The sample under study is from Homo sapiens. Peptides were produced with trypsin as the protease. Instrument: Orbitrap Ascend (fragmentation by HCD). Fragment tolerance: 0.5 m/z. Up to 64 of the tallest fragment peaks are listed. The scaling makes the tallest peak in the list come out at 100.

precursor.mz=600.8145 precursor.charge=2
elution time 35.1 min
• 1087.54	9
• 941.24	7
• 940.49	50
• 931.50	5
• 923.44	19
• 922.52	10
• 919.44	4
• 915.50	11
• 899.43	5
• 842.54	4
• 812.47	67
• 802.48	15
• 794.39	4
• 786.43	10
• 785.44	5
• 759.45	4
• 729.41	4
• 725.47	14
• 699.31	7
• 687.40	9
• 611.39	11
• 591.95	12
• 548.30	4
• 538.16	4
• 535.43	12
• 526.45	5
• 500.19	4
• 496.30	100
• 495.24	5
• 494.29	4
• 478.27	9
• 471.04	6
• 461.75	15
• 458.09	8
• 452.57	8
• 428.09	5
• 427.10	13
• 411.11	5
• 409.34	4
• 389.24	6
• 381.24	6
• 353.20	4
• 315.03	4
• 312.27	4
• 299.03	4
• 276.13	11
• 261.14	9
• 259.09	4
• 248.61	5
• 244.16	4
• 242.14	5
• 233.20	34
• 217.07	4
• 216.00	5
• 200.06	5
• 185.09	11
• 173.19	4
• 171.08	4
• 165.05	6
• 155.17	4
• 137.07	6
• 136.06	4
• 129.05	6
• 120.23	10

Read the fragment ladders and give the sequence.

Given a precursor m/z of 600.8145 and a charge of 2+, the neutral mass equals 1199.614 Da.

y ions in order from the C-terminus, measured from water plus a proton (19.018):
y ion 185.09: +166.07 = an unread stretch
y ion 496.30: +311.21 = an unread stretch
y ion 611.39: +115.09 = D
y ion 725.47: +114.08 = N
y ion 812.47: +87.00 = S
y ion 940.49: +128.02 = K/Q
y ion 1087.54: +147.05 = F
MH+ - last y ion: 113.08 = L/I

b ladder, read from the N-terminal end, beginning with a proton (1.007):
b2 261.14: +260.13 = a gap that could be E + M, or F + L/I, or L/I + M(+15.99), or P + Y
b3 389.24: +128.10 = K/Q
b ion 802.48: +413.24 = an unread stretch
Final b -> MH+ less water: 380.13 = an unread stretch

The complement of y 496.30 lies 97.15 from b 802.48: P
The complement of y 185.09 lies 214.06 from b 802.48: a gap that could be D + V, or L/I + T

Together the steps give LF(K/Q)SNDP{214.06}{166.07}, with each open stretch written as its mass. L is written for L/I.

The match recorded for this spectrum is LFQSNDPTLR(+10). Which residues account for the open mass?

214.06 Da is TL, whose residues add up to 214.132.
166.07 Da is R(+10), whose residues add up to 166.109.
Total: 1199.617 Da calculated, 1199.614 Da from the precursor.

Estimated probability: 0.99
Ion assignments: 185.09 (y1), 496.30 (y4), 611.39 (y5), 725.47 (y6), 812.47 (y7), 940.49 (y8), 1087.54 (y9), 261.14 (b2), 389.24 (b3), 802.48 (b7), 381.24 (y3-H2O), 478.27 (y4-H2O), 794.39 (y7-H2O), 922.52 (y8-H2O), 923.44 (y8-NH3), 461.75 (y8-H2O^2), 535.43 (y9-H2O^2), 687.40 (b6-H2O), 785.44 (b7-NH3), 233.20 (a2), 591.95 (prec-H2O^2), 120.23 (imm. F)